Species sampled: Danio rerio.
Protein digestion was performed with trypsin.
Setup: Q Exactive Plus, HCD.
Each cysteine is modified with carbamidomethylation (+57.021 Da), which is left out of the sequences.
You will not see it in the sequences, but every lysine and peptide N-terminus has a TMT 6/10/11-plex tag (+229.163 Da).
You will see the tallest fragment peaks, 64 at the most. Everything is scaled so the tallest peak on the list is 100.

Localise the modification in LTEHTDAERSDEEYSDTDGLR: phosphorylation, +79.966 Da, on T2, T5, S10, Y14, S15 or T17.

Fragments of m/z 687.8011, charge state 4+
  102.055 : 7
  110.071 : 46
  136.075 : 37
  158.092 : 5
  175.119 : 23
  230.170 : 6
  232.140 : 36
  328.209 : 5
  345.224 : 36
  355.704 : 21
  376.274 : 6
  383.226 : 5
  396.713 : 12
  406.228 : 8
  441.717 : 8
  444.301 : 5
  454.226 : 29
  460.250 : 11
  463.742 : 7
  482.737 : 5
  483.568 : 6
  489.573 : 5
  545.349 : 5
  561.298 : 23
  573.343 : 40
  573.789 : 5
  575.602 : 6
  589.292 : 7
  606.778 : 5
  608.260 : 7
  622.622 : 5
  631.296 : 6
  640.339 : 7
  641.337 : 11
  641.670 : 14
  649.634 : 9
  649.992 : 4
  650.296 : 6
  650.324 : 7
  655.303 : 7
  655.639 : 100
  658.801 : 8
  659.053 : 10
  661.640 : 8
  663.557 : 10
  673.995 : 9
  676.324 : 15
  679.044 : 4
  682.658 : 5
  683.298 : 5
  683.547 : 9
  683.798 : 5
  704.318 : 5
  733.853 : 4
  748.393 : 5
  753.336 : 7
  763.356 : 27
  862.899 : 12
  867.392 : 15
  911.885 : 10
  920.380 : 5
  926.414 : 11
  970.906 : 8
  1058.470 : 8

Result: site S10, LTEHTDAERS(+79.97)DEEYSDTDGLR. Agreement with b13+++ at 608.260, b13++ at 911.885 and y8 at 926.414 is found for S10 but not for Y14. S10, not T5, is consistent with b5++ at 406.228 and b6++ at 463.742. S10 fits y7 at 763.356, b13++ at 911.885 and y8 at 926.414; the alternative, S15, fails to.

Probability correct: 95%
Fragment ions:
immonium E 102.055
immonium H 110.071
immonium Y 136.075
y1-NH3 158.092
y1 175.119
cleaved tag 230.170
y3 345.224
b4++ 355.704
b5++ 406.228
b2 444.301
y4 460.250
b6++ 463.742
a3 545.349
y5 561.298
b3 573.343
b13+++ 608.260
y6 676.324
precursor-H2O++++ 683.298
precursor-NH3++++ 683.547
precursor-NH3++++ iso1 683.798
b11-H3PO4++ 733.853
y7 763.356
b13-H3PO4++ 862.899
b13++ 911.885
y16-H3PO4++ 920.380
y8 926.414
y17-H3PO4++ 970.906